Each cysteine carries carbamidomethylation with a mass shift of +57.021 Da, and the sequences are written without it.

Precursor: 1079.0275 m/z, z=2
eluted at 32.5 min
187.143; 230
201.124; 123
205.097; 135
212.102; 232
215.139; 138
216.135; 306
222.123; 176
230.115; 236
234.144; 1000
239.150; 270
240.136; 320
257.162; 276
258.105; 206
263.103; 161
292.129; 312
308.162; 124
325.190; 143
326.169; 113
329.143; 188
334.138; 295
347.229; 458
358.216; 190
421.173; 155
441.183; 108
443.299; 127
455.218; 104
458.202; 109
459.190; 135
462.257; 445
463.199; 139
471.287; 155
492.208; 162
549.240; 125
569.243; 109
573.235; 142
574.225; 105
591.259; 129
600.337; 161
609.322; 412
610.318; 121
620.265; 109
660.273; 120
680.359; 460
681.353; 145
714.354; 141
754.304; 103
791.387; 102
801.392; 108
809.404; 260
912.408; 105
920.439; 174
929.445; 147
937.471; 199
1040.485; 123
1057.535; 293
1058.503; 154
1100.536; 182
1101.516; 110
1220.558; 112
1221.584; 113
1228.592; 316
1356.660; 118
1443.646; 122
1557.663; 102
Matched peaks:
234.144  y2+
680.359  y6+
347.229  y3+
462.257  y4+
609.322  y5+
240.136  b2-NH3+
1228.592  y11+
292.129  int YQ
216.135  y2-H2O+
334.138  int AFD
1057.535  b10+
257.162  b2+
239.150  b2-H2O+
809.404  y7+
230.115  int QT
212.102  int QT-H2O
187.143  int TI-CO
937.471  y8+
358.216  b3+
1100.536  y9+
920.439  y8-NH3+
492.208  int AYQE
263.103  int FD
600.337  b5+
471.287  b4+
421.173  int YQE
215.139  int TI
443.299  a4+
201.124  int IS
1040.485  b10-NH3+
1356.660  y12+
791.387  y7-H2O+
ID: KQTIENSQGAYQEAFDISK
Confidence in the match: 99%
Other contenders: none
PTMs: none | Chemical formula: C93H145N25O34 | Theoretical neutral mass: 2156.0386 Da | Intensity explained: 67% | Protein: 14-3-3 protein theta (Ywhaq, P68254) | Position in protein: 139-157 | Protein's organism: Mus musculus | Precursor neutral mass: 2156.040 Da | Residues the ladder does not order: K1-Q2, N6-S7, G9-A10, S18-K19

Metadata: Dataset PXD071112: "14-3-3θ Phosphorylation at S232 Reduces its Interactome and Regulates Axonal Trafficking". Source species: Mus musculus. The protease used was trypsin. Spectra were acquired by HCD fragmentation; the instrument was LTQ Orbitrap Velos.